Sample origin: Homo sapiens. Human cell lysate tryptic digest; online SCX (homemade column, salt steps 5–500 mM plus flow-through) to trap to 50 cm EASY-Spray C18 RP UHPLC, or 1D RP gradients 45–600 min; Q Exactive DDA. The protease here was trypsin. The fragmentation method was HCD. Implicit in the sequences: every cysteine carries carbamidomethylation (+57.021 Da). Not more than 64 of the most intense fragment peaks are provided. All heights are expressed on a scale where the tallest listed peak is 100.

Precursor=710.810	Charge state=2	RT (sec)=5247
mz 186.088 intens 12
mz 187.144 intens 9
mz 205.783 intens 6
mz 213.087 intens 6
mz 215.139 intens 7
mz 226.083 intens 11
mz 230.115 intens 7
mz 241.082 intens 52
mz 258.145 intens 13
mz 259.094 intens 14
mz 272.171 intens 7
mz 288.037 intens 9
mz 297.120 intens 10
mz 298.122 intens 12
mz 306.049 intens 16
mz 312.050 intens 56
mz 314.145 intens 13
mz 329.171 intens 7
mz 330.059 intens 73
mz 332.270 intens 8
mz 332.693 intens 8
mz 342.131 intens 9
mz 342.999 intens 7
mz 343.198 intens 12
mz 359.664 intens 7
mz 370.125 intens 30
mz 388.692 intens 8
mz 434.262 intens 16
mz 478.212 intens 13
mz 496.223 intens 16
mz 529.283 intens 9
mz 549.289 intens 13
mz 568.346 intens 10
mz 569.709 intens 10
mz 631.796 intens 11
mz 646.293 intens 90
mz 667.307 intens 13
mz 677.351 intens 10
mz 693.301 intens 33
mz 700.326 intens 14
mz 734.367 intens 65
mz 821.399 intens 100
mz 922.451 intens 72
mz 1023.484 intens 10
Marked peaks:
| m/z | ion |
|---|---|
| 434.262 | y4 |
| 549.289 | y5 |
| 677.351 | y6 |
| 734.367 | y7 |
| 821.399 | y8 |
| 922.451 | y9 |
| 241.082 | b2 |
| 370.125 | b3 |
| 646.293 | y12-H2O^2+ |
| 213.087 | a2 |
| 342.131 | a3 |
| 186.088 | internal GQ |
| 259.094 | internal EE |
Leading candidate: (pyro)-QEEETSGQDSSLK
Estimated probability: 99%
Runners-up: -
Modified residues: cyclisation to pyroglutamate on the N-terminus; Molecular formula: C56H89N15O28; Protein: Protein SCAF11 (SCAF11, Q99590)